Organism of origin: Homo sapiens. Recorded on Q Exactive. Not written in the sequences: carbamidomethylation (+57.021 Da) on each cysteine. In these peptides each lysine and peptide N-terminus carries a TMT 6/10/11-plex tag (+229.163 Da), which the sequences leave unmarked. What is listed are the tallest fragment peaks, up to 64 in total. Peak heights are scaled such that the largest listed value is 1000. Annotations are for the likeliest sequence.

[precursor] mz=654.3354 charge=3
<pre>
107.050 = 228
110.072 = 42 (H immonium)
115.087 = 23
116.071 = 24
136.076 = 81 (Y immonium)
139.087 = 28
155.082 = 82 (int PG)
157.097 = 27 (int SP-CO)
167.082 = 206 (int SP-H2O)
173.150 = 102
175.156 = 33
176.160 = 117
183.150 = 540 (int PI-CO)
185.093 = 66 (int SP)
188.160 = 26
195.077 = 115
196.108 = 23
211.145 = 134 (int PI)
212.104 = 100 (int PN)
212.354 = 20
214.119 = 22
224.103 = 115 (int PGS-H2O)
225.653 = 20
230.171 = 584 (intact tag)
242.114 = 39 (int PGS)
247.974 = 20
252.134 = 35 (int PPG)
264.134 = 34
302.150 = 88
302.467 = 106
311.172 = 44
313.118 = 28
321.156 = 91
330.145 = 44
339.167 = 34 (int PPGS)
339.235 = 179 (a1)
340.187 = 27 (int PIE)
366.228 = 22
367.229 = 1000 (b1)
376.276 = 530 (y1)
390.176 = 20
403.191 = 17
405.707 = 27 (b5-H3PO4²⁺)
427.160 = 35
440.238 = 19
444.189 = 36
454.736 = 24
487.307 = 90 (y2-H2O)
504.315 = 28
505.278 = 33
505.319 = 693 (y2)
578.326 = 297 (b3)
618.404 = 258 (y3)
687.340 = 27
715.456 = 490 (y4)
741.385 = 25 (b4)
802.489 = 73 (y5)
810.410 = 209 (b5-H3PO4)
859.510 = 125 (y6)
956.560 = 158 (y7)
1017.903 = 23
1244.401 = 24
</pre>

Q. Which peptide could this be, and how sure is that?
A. HPNYS(+79.97)PPGSPIEK (confident)